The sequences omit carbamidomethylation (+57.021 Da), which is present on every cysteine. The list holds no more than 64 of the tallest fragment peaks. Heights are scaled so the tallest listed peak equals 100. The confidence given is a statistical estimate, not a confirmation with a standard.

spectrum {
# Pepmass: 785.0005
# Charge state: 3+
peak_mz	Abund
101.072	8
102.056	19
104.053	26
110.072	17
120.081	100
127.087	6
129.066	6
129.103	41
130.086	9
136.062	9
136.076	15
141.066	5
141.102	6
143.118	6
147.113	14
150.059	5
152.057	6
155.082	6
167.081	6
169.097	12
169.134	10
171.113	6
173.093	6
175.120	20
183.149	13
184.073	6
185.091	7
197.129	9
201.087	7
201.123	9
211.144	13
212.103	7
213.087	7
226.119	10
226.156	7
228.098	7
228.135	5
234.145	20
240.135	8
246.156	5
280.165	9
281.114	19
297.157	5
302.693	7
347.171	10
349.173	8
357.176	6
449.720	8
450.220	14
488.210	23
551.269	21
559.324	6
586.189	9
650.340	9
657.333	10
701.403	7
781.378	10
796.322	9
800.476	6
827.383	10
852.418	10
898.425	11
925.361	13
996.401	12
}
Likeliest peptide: RMS[Phospho]MPLEAMSGTEAMVTTDSK - 99%
Cleavages seen: 12 of 20
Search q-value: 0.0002
Protein: Kinesin (NCU06832, V5IR03)
Location: 322-342
Protein's organism: Neurospora crassa
Measured neutral mass: 2351.980 Da
Residues the ladder does not order: R1-M4, P5-L6, M9-E13
Fragment annotation:
Imm-E 102.056
Imm-M 104.053
y1-H2O 129.103
y1-NH3 130.086
y1 147.113
y2 234.145
y3 349.173
b8-H3PO4^2+ 449.720
y4 450.220
b4-H3PO4 488.210
y5 551.269
b4 586.189
y6 650.340
y7 781.378
b6 796.322
b7-H3PO4 827.383
y8 852.418
b8-H3PO4 898.425
b7 925.361
b8 996.401

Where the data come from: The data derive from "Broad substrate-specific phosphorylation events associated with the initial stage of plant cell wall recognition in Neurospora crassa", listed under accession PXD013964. organism=Neurospora crassa. Protein digestion was performed with trypsin. Data were collected on Q Exactive.